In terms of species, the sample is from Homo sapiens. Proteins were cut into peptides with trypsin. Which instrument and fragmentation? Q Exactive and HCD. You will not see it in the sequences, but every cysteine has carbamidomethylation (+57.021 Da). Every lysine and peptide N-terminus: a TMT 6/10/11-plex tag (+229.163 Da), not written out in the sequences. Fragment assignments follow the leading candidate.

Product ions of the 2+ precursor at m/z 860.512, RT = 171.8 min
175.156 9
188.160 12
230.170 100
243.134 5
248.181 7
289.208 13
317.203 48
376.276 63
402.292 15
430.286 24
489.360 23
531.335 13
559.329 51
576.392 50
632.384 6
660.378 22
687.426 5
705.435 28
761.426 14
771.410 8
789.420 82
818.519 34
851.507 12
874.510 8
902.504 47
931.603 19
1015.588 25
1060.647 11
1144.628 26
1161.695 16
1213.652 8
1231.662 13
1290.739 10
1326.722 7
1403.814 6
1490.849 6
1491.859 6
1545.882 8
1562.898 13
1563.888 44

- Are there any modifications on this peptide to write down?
  None to report.

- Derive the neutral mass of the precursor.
  Result 1719.009 Da; calc: (m/z − 1.00728) × 2.

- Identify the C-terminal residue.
  K, that is, lysine.

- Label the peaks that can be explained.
  376.276 -> y1 +K, 489.360 -> y2 +L, 576.392 -> y3 +S, 705.435 -> y4 +E, 818.519 -> y5 +L, 931.603 -> y6 +I, 1060.647 -> y7 +E, 1161.695 -> y8 +T, 1290.739 -> y9 +E, 1403.814 -> y10 +L, 317.203 -> b1 +S, 430.286 -> b2 +L, 559.329 -> b3 +E, 660.378 -> b4 +T, 789.420 -> b5 +E, 902.504 -> b6 +I, 1015.588 -> b7 +L, 1144.628 -> b8 +E, 1231.662 -> b9 +S, 687.426 -> y4-18, 771.410 -> b5-18, 1213.652 -> b9-18, 289.208 -> a1, 402.292 -> a2, 531.335 -> a3, 632.384 -> a4, 761.426 -> a5, 874.510 -> a6, 851.507 -> precursor-18(2+), 243.134 -> int. LE, 230.170 -> intact tag

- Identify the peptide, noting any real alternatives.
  {"SLETEILESLK": "99%"}

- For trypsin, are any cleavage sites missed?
  It has none.